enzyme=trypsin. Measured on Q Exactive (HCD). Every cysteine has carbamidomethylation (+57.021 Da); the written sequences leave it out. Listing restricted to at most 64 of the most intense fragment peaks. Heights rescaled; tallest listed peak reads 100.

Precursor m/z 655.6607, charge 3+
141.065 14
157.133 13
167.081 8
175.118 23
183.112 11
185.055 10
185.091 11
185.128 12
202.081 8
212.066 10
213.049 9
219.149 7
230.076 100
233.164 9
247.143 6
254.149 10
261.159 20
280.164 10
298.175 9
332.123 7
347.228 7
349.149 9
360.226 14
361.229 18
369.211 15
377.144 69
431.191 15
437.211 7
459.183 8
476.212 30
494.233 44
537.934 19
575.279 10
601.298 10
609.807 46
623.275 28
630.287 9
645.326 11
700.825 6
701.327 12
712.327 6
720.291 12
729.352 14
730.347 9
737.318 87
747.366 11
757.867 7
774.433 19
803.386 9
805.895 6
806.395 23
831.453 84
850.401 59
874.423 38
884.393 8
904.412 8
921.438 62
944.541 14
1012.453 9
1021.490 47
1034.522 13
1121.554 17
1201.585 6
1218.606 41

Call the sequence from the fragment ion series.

The precursor, m/z 655.6607 with charge state 3+, has neutral mass 1963.960 Da.

The y series goes from the C-terminus, and its starting value is water plus a proton (19.018):
y1 175.118: +156.100 = R
y3 437.211: +262.093 = perhaps D + F, or M + M (order unknown)
y4 494.233: +57.022 = G
y5 623.275: +129.042 = E
y6 737.318: +114.043 = N
y7 850.401: +113.083 = L/I
y8 921.438: +71.037 = A
y9 1034.522: +113.084 = L/I
y10 1121.554: +87.032 = S
y11 1218.606: +97.052 = P
Subtract the last y ion from the whole peptide (MH+): 746.36 = a gap that this step does not resolve

The b series is read from the N-terminus and starts from a proton (1.007):
b2 230.076: +229.069 = perhaps D + N (order unknown)
b3 377.144: +147.068 = F
b4 476.212: +99.068 = V
b5 575.279: +99.067 = V
b7 747.366: +172.087 = perhaps A + T (order unknown)

Combined: [gap 229.069]FVV[gap 172.087]PSLALNEG[gap 262.093]R. These steps give only the mass of each gap. Any L could be I.

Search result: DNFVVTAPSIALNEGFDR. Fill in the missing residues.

The gap of 229.069 is DN, calculated 229.070.
The gap of 172.087 is TA, calculated 172.085.
The gap of 262.093 is FD, calculated 262.095.
The peptide's calculated mass is 1963.964 Da.

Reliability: 99%
Labelled peaks: 230.08 = b2, 737.32 = y6, 377.14 = b3, 921.44 = y8, 850.40 = y7, 609.81 = y11++, 494.23 = y4, 1218.61 = y11, 476.21 = b4, 623.28 = y5, 175.12 = y1, 1121.55 = y10, 369.21 = VTAP internal, 729.35 = b7-H2O, 157.13 = IA-CO internal, 1034.52 = y9, 720.29 = y6-NH3, 185.13 = IA internal, 185.09 = PS internal, 747.37 = b7, 645.33 = y12++, 280.16 = PSI-H2O internal, 212.07 = b2-H2O, 575.28 = b5, 601.30 = y11-NH3++, 298.18 = PSI internal, 349.15 = a3, 213.05 = b2-NH3, 202.08 = a2, 459.18 = b4-NH3, 904.41 = y8-NH3, 167.08 = PS-H2O internal, 437.21 = y3, 219.15 = FV-CO internal, 1201.59 = y11-NH3, 247.14 = FV internal